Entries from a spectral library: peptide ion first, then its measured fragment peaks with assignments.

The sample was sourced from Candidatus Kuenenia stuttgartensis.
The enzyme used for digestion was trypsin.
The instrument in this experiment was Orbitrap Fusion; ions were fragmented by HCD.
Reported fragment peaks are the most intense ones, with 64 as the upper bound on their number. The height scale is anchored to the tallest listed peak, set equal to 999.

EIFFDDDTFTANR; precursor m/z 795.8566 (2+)
120.082	670	Imm-F
129.066	20	?
133.502	19	?
149.844	13	?
160.044	15	?
170.119	16	?
173.473	26	?
175.120	56	y1
176.021	18	?
178.054	119	?
194.032	12	?
197.130	96	?
210.027	45	?
215.140	659	a2
225.125	84	b2-H2O
233.166	20	internal-IF-CO
235.109	17	internal-FD-CO
243.135	396	b2
261.161	18	internal-IF
262.058	18	?
263.104	41	internal-FD
267.151	272	internal-FF-CO
272.137	20	y2-NH3
289.164	64	y2
295.146	80	internal-FF
344.199	24	?
345.183	21	?
360.201	102	y3
372.194	103	b3-H2O
378.132	33	internal-FDD
390.205	101	b3
410.173	96	internal-FFD
444.223	14	y4-NH3
445.997	22	?
447.138	15	internal-DDDT
461.249	187	y4
493.159	28	internal-FDDD
525.201	28	internal-FFDD
576.197	19	?
591.291	11	y5-NH3
592.257	14	y10-H2O²⁺
594.207	19	?
601.263	17	y10²⁺
608.319	183	y5
640.229	22	?
674.796	12	y11²⁺
691.356	12	y6-H2O
709.367	330	y6
723.266	17	?
741.276	17	?
806.385	20	y7-H2O
824.394	272	y7
921.410	31	y8-H2O
922.396	17	y8-NH3
939.422	433	y8
965.394	12	b8-H2O
1036.439	81	y9-H2O
1037.426	45	y9-NH3
1054.449	999	y9
1068.614	28	?
1183.508	47	y10-H2O
1201.519	717	y10
1330.577	23	y11-H2O
1348.587	490	y11
Confidence in the match: firm, 99%